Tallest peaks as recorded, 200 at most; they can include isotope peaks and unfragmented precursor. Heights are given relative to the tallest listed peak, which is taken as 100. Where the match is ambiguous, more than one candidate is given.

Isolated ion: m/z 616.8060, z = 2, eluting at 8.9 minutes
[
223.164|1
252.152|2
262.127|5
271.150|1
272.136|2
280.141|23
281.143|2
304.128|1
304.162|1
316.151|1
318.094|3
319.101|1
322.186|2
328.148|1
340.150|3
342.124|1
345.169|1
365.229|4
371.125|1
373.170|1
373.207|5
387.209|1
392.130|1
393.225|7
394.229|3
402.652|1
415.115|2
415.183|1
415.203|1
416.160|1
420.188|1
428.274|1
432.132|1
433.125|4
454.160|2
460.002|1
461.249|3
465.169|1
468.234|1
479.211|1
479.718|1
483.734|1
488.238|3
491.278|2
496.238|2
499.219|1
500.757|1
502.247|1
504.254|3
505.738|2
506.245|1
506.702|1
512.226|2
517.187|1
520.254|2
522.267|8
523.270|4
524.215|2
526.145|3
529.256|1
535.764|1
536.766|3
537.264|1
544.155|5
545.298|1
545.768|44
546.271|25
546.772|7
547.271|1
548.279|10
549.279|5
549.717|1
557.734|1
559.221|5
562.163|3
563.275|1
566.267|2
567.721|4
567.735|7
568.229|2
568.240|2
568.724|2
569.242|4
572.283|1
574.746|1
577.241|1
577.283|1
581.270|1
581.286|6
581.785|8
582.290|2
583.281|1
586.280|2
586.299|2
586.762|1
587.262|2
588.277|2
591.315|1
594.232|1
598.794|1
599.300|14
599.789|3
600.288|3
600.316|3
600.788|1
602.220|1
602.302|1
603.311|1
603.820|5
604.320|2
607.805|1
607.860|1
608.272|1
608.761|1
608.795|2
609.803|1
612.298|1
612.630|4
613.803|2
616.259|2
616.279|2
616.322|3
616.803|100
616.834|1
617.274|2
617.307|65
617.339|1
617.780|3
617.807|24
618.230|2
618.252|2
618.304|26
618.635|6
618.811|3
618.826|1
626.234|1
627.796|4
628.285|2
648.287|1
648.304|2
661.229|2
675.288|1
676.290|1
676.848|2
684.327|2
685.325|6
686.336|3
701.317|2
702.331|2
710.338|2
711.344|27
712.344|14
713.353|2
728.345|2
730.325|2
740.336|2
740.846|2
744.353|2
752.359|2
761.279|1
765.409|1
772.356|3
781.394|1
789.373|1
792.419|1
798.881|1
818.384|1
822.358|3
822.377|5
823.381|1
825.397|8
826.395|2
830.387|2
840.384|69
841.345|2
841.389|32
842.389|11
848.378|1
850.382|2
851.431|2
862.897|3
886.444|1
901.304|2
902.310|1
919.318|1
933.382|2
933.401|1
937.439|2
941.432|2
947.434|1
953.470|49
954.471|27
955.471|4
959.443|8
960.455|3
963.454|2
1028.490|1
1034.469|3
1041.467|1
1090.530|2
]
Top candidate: AAHIEYSTANR (confidence 99%)
PTMs: none
Elemental formula: C52H81N17O18
Precursor error: +2.3 ppm
Matched intensity: 68%
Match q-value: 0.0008
Order not fixed by the main ion series: T8-R11
Fragment matches:
* 262.127 = b3-H2O
* 271.150 = y2-H2O
* 272.136 = y2-NH3
* 280.141 = b3
* 281.143 = b3 isotope
* 322.186 = internal AHI
* 365.229 = a4
* 393.225 = b4
* 394.229 = b4 isotope
* 461.249 = y4
* 468.234 = y8-H2O++
* 504.254 = b5-H2O
* 522.267 = b5
* 523.270 = b5 isotope
* 536.766 = y9-H2O++
* 537.264 = y9-H2O++ isotope
* 545.768 = y9++
* 546.271 = y9++ isotope
* 546.772 = y9++ 2nd isotope
* 547.271 = y9++ 3rd isotope
* 548.279 = y5
* 549.279 = y5 isotope
* 572.283 = y10-H2O++
* 581.286 = y10++
* 581.785 = y10++ isotope
* 582.290 = y10++ 2nd isotope
* 607.805 = precursor-H2O++
* 616.803 = precursor++
* 617.307 = precursor++ isotope
* 617.807 = precursor++ 2nd isotope
* 618.304 = precursor++ 3rd isotope
* 685.325 = b6
* 711.344 = y6
* 712.344 = y6 isotope
* 713.353 = y6 2nd isotope
* 772.356 = b7
* 822.377 = y7-H2O
* 823.381 = y7-H2O isotope
* 840.384 = y7
* 841.389 = y7 isotope
* 842.389 = y7 2nd isotope
* 953.470 = y8
* 954.471 = y8 isotope
* 955.471 = y8 2nd isotope
* 1041.467 = b10-NH3
* 1090.530 = y9

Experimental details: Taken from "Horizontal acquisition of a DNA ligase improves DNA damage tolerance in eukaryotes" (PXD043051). The sample analysed here came from Adineta vaga. Digestion was done with trypsin. Which instrument? timsTOF Pro.